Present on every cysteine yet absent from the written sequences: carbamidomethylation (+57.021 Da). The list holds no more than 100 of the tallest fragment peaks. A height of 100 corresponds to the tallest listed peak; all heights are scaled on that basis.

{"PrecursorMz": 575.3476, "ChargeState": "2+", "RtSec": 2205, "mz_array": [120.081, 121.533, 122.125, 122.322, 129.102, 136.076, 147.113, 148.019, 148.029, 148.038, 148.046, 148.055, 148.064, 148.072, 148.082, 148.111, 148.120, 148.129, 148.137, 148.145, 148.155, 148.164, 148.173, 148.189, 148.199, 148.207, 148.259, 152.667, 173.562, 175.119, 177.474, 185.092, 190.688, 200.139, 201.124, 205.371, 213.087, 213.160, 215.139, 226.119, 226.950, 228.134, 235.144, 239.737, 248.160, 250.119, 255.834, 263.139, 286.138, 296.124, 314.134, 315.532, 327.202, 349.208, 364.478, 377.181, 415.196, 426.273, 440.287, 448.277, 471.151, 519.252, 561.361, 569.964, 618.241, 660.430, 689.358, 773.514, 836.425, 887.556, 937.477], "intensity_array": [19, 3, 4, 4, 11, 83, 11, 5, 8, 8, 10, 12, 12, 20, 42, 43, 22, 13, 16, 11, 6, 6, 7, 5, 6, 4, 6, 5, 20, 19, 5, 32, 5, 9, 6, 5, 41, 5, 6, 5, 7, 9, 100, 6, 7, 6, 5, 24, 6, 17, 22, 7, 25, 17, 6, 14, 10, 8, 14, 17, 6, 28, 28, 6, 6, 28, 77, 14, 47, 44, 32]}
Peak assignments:
y1-H2O	129.102
immonium Y	136.076
y1	147.113
a2	235.144
y2	248.160
b2	263.139
internal VNL	327.202
y3	349.208
b3	377.181
internal VNLV	426.273
internal NLVI	440.287
y4	448.277
y5	561.361
y6	660.430
y7	773.514
y8	887.556
Ranking: {"YVNLVIVTTK": "confident, 99%"}
PTMs: none
Theoretical neutral mass: 1148.6805 Da
Share of listed intensity explained: 37%
Bonds covered: 8 of 9
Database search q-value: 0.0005
Measured neutral mass: 1148.681 Da
Order taken from the database: Y1-V2

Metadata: The digest was prepared with trypsin. Instrument of acquisition: Orbitrap Fusion.